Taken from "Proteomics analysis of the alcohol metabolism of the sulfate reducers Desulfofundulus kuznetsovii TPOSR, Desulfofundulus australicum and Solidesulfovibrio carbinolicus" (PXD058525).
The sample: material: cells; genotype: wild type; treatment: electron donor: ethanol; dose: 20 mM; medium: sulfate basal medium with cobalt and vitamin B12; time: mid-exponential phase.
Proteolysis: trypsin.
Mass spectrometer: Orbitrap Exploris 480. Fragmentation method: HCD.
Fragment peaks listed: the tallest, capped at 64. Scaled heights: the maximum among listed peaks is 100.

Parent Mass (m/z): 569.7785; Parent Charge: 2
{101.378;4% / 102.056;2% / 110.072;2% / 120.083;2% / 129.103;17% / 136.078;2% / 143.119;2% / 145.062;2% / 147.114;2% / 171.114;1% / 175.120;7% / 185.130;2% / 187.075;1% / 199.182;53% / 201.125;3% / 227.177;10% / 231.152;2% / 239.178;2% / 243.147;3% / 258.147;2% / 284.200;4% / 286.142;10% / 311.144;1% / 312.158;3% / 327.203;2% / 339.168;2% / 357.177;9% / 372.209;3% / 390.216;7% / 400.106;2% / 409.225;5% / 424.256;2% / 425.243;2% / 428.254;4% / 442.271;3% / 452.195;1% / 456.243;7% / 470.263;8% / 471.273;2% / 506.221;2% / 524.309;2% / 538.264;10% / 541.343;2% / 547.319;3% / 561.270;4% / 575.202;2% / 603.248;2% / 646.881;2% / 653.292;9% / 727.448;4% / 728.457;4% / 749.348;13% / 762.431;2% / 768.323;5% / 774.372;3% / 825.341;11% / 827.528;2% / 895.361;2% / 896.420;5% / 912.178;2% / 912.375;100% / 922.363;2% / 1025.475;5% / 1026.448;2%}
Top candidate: LISGDDEAYR
Posterior probability: 99%
Could also be: none
Modifications: none; Share of listed intensity explained: 56%; Bond coverage: 7 of 9; Protein: Demethylmenaquinone methyltransferase (menG, A0A4P6HJ48); Position in protein: 184-193; Measured neutral mass: 1137.542 Da; Residues whose order the peaks leave open: A8-Y9
Assignments:
y8+ 912.38
a2+ 199.18
y7+ 825.34
b2+ 227.18
y4+ 538.26
y5+ 653.29
y1+ 175.12
y6+ 768.32
y3+ 409.23
internal-IS 201.13
imm(Y) 136.08
imm(E) 102.06
internal-SG 145.06
internal-ISG 258.15